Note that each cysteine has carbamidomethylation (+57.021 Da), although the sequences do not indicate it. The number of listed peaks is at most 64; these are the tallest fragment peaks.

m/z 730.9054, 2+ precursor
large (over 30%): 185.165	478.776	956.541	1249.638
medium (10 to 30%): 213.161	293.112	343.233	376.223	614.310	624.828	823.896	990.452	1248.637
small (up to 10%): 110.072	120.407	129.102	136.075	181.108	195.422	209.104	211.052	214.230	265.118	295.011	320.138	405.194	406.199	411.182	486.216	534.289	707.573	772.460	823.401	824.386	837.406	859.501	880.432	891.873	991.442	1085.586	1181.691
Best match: LVYEPSTQ[Deamidated]AKPVK [99%]
Mods: deamidation on Q8
Mass error: +2.7 ppm
Cleavages seen: 6 of 12
Species: Homo sapiens
Measured neutral mass: 1459.796 Da
Order not shown by the fragments: L1-V2, T7-K10, P11-K13
Peaks accounted for: 129.10 [y1-18]; 136.08 [imm. Y]; 185.17 [a2]; 213.16 [b2]; 265.12 [int. YE-28]; 293.11 [int. YE]; 343.23 [y3]; 376.22 [b3]; 478.78 [y9^2]; 486.22 [int. PSTQ[Deamidated]A]; 534.29 [y10-18^2]; 624.83 [y11^2]; 772.46 [y7]; 859.50 [y8]; 956.54 [y9]; 1085.59 [y10]; 1248.64 [y11]; 1249.64 [y11+i]

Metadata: Sampled organism(s): Homo sapiens. Protease: trypsin. Fragment ions were generated by HCD.